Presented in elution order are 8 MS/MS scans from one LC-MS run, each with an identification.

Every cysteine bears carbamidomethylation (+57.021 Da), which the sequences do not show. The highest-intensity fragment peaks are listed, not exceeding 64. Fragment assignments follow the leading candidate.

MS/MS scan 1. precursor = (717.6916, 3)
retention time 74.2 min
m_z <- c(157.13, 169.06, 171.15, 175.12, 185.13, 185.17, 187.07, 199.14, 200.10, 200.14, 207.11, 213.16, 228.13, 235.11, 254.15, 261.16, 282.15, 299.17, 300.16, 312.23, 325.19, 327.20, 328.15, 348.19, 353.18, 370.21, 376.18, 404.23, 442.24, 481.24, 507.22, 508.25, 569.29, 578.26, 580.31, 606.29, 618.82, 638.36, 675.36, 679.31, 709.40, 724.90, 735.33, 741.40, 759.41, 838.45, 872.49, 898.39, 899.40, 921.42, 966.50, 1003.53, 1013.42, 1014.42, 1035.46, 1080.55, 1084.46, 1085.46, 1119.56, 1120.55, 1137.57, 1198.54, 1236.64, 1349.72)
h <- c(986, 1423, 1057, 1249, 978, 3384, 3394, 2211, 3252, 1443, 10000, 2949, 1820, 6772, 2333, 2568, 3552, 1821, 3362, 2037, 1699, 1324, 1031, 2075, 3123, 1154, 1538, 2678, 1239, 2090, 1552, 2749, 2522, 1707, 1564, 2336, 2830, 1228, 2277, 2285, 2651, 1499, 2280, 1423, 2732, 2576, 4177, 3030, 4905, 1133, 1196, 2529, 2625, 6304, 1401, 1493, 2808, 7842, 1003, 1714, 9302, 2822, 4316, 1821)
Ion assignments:
- 261.16: y2
- 376.18: y3
- 507.22: y4
- 578.26: y5
- 679.31: y6
- 921.42: y8
- 1035.46: y9
- 759.41: b7
- 872.49: b8
- 1003.53: b9
- 741.40: b7-H2O
Shortlist:
1. FGVKPETIMINNQTAMDNK (probable, 90%)

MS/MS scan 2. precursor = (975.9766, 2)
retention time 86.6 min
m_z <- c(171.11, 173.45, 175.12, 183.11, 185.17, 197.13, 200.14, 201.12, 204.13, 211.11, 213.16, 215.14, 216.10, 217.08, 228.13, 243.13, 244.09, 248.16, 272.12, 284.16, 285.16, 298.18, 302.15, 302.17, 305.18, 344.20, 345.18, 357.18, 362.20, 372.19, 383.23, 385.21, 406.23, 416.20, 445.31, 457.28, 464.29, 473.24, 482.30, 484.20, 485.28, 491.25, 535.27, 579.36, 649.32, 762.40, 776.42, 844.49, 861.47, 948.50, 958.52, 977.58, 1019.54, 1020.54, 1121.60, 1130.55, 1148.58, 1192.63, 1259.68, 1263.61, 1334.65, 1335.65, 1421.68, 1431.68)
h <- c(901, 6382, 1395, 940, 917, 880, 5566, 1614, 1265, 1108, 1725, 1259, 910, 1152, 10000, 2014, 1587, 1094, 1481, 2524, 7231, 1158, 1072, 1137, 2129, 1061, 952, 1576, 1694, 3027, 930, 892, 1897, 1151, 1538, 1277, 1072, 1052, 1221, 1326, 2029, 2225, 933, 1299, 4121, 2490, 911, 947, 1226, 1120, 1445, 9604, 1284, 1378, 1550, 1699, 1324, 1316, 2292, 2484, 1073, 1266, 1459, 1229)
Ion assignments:
- 175.12: y1
- 579.36: y4
- 1130.55: y9
- 1431.68: y12
- 302.17: b3
- 284.16: b3-H2O
Shortlist:
1. TSLAFSDVGSEYDYLKR (probable, 90%)
Probable second peptide in the scan: NIGMLSANEASVINETTGK/2 at m/z 974.98, with y2 204.13, b2 228.13, b3 285.16, y3 305.18, y4 406.23, b4 416.20, y5 535.27, y6 649.32, y7 762.40, y8 861.47, y9 948.50, y10 1019.54, y11 1148.58

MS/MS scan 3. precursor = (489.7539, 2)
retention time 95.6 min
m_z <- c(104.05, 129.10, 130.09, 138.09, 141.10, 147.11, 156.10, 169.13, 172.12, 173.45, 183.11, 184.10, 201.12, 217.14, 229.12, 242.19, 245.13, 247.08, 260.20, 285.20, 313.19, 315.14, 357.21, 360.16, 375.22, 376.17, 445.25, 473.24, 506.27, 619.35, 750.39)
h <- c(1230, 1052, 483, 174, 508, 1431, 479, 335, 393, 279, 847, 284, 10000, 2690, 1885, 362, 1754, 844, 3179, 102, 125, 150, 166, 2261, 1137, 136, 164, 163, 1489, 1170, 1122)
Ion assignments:
- 147.11: y1
- 260.20: y2
- 375.22: y3
- 506.27: y4
- 619.35: y5
- 750.39: y6
- 229.12: b2
- 360.16: b3
- 473.24: b4
- 129.10: y1-H2O
- 130.09: y1-NH3
- 242.19: y2-H2O
- 357.21: y3-H2O
- 201.12: a2
- 445.25: a4
- 217.14: internal-LM-CO
- 245.13: internal-LM
- 247.08: internal-MD
- 376.17: internal-MIM
- 104.05: M immonium
Shortlist:
1. DLMIMDLK (confident, 99%)

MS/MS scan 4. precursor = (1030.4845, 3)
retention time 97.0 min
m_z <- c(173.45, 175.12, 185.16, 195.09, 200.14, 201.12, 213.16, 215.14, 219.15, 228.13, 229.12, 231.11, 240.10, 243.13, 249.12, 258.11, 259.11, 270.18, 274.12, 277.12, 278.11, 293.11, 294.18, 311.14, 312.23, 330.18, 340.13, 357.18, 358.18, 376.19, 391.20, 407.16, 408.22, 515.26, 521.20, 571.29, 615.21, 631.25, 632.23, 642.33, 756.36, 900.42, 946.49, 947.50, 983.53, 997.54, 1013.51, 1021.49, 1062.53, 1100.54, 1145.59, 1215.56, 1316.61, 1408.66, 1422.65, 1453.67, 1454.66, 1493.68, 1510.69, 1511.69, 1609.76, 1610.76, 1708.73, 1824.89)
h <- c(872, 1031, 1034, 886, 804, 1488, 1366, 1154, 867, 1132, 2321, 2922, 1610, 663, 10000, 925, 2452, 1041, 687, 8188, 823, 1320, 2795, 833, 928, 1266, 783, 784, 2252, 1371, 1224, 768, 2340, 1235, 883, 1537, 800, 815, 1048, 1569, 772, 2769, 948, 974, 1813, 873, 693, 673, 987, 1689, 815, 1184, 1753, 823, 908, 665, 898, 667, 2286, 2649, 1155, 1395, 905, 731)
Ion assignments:
- 294.18: y2
- 408.22: y3
- 571.29: y4
- 642.33: y5
- 900.42: y8
- 1013.51: y9
- 1100.54: y10
- 1215.56: y11
- 1316.61: y12
- 1453.67: y13
- 1510.69: y14
- 1609.76: y15
- 277.12: b2
- 376.19: b3
- 391.20: y3-NH3
- 1493.68: y14-NH3
- 259.11: b2-H2O
- 358.18: b3-H2O
- 249.12: a2
- 185.16: internal-IV-CO
- 195.09: internal-GH
- 201.12: internal-SI
- 213.16: internal-IV
- 215.14: internal-IT
- 229.12: internal-VE
- 240.10: internal-EQ-H2O
- 243.13: internal-EI
- 258.11: internal-EQ
- 270.18: internal-IVG
- 278.11: internal-NY
- 293.11: internal-YE
- 357.18: internal-VEQ
- 407.16: internal-NYE
- 521.20: internal-NNYE
- 1511.69: y14 M+1
- 1610.76: y15 M+1
Shortlist:
1. EFVEQNNYEITIVGHTDSIGSNAYNFK (confident, 99%)

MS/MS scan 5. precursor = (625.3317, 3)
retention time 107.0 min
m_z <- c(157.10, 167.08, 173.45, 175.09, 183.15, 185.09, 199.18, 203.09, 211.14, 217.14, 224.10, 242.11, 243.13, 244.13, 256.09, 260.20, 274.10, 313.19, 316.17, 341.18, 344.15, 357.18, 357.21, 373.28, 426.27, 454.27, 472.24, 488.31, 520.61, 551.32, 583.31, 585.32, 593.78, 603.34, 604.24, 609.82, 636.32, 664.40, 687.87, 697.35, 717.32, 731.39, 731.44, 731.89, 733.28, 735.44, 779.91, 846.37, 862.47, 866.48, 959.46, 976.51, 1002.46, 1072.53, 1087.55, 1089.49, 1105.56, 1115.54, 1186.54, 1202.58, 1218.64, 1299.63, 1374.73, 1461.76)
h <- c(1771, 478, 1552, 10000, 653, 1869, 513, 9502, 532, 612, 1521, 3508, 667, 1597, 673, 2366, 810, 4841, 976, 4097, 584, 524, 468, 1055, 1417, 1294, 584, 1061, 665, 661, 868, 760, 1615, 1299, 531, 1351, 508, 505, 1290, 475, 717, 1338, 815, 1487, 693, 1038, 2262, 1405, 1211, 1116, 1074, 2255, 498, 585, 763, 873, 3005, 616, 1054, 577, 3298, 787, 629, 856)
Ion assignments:
- 260.20: y2
- 373.28: y3
- 488.31: y4
- 603.34: y5
- 731.44: y6
- 862.47: y7
- 976.51: y8
- 1105.56: y9
- 1218.64: y10
- 609.82: y10(2+)
- 1374.73: y12
- 687.87: y12(2+)
- 1461.76: y13
- 731.39: y13(2+)
- 779.91: y14(2+)
- 203.09: b2
- 316.17: b3
- 585.32: y5-H2O
- 357.21: y6-H2O(2+)
- 1087.55: y9-H2O
- 175.09: a2
- 157.10: internal-GV
- 167.08: internal-PS-H2O
- 183.15: internal-LP-CO
- 185.09: internal-PS
- 211.14: internal-LP
- 224.10: internal-PSG-H2O
- 242.11: internal-PSG
- 243.13: internal-LE
- 244.13: internal-KD
- 341.18: internal-PSGV
- 344.15: internal-DDI
- 357.18: internal-LEN
- 454.27: internal-PSGVL
- 472.24: internal-KDDI
- 583.31: internal-PSGVLE
- 731.89: y13(2+) M+1
Shortlist:
1. AMLPSGVLENMKDDILK (confident, 99%)

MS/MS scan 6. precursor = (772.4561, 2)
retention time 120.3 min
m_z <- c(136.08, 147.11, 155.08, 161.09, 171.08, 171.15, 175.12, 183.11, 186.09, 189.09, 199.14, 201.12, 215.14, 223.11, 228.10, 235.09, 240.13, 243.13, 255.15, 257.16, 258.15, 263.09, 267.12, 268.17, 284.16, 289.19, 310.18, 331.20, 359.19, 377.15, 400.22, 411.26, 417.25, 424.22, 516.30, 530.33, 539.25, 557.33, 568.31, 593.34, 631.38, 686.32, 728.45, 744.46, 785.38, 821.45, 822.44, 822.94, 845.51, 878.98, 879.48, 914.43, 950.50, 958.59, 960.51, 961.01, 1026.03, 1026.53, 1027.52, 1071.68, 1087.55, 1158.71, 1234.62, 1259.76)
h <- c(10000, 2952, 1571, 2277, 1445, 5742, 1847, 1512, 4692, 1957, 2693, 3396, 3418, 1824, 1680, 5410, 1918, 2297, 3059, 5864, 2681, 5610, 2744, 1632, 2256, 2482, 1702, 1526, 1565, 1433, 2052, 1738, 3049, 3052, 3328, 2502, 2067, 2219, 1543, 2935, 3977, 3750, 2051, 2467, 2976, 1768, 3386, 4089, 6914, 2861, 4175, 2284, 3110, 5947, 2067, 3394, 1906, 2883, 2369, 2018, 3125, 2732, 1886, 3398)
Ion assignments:
- 147.11: y1
- 289.19: y3
- 417.25: y4
- 530.33: y5
- 631.38: y6
- 744.46: y7
- 845.51: y8
- 958.59: y9
- 1071.68: y10
- 1158.71: y11
- 1259.76: y12
- 186.09: b3
- 201.12: y2-NH3
- 400.22: y4-NH3
- 568.31: b7-H2O
- 240.13: internal-GVT-H2O
- 258.15: internal-GVT
Shortlist:
1. GAGVTSLITLTLQAAK (confident, 99%)

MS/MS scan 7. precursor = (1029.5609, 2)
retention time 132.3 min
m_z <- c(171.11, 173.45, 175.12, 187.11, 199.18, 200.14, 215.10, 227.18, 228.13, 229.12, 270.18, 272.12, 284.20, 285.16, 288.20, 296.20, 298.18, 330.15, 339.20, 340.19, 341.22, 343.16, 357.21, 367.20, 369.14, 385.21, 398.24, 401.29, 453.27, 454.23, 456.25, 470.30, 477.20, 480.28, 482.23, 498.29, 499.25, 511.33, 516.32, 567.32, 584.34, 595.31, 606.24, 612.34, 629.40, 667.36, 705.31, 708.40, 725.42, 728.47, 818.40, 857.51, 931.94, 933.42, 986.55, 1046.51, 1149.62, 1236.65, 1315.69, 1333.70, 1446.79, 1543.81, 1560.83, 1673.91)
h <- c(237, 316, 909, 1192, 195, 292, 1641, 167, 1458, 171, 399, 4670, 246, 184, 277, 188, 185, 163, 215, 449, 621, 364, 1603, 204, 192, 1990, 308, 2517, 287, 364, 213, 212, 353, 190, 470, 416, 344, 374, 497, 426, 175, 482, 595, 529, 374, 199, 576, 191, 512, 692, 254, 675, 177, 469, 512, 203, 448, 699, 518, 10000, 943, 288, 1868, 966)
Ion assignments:
- 175.12: y1
- 288.20: y2
- 401.29: y3
- 516.32: y4
- 629.40: y5
- 728.47: y6
- 857.51: y7
- 986.55: y8
- 1149.62: y9
- 1236.65: y10
- 1333.70: y11
- 667.36: y11(2+)
- 1446.79: y12
- 1560.83: y13
- 1673.91: y14
- 215.10: b2
- 272.12: b3
- 385.21: b4
- 498.29: b5
- 612.34: b6
- 725.42: b7
- 1315.69: y11-H2O
- 1543.81: y13-NH3
- 367.20: b4-H2O
- 480.28: b5-H2O
- 595.31: b6-NH3
- 708.40: b7-NH3
- 187.11: a2
- 357.21: a4
- 470.30: a5
- 584.34: a6
- 171.11: internal-GI
- 199.18: internal-II-CO
- 200.14: internal-IN-CO
- 227.18: internal-II
- 228.13: internal-IN
- 229.12: internal-EV
- 270.18: internal-VGI
- 284.20: internal-GII
- 298.18: internal-LPS
- 341.22: internal-IIN
- 398.24: internal-GIIN
- 477.20: internal-PSYE
- 606.24: internal-PSYEE
- 705.31: internal-PSYEEV
Shortlist:
1. DVGIINLPSYEEVIDLIR (confident, 99%)

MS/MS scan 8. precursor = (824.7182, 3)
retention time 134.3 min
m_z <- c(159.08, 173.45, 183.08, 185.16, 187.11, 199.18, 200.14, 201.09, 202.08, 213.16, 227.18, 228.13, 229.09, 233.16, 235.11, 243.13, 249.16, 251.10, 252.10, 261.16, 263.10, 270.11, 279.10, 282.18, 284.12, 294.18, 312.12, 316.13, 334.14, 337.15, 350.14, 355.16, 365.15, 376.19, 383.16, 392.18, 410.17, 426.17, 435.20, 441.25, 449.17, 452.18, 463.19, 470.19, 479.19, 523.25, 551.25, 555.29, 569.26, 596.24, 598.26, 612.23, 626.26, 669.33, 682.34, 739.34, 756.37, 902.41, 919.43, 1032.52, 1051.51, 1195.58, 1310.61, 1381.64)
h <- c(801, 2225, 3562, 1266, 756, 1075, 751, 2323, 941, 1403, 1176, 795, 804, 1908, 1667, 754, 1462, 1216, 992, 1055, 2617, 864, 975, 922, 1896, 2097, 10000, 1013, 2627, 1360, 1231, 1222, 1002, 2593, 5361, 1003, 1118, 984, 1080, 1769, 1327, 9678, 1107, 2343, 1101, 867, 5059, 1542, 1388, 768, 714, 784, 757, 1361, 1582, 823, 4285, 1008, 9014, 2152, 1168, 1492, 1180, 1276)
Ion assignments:
- 294.18: y2
- 441.25: y3
- 555.29: y4
- 669.33: y5
- 756.37: y6
- 919.43: y7
- 1032.52: y8
- 1195.58: y9
- 1310.61: y10
- 1381.64: y11
- 183.08: b2
- 312.12: b3
- 383.16: b4
- 470.19: b5
- 569.26: b6
- 682.34: b7
- 739.34: y6-NH3
- 902.41: y7-NH3
- 365.15: b4-H2O
- 452.18: b5-H2O
- 551.25: b6-H2O
- 284.12: a3
- 355.16: a4
- 159.08: internal-AS
- 185.16: internal-VL-CO
- 187.11: internal-SV
- 201.09: internal-AE
- 202.08: internal-SN
- 213.16: internal-VL
- 229.09: internal-NN
- 233.16: internal-LF-CO
- 235.11: internal-FD-CO
- 251.10: internal-YS
- 261.16: internal-LF
- 263.10: internal-FD
- 279.10: internal-DY
- 316.13: internal-SNN
- 334.14: internal-DFA
- 350.14: internal-ADY
- 376.19: internal-LFD
- 392.18: internal-DYI
- 410.17: internal-FDF
- 449.17: internal-DFAD
- 463.19: internal-SNNF
- 479.19: internal-YSNN
- 523.25: internal-LFDF
Shortlist:
1. (-17.03)-QAEASVLFDFADYIYSNNFFK (confident, 99%)

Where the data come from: The specimen is from Fusobacterium nucleatum subsp. nucleatum ATCC 23726. The study maps transcript 5' and 3' ends in Fusobacterium nucleatum and characterises FoxJ, a sigma E-dependent small RNA. Proteomics compared cells overexpressing FoxJ from a plasmid with empty-plasmid controls, by analysis of an excised SDS gel band and by label-free total proteome analysis. Protein cleavage by trypsin. MS instrument: Orbitrap Fusion | fragmentation: HCD.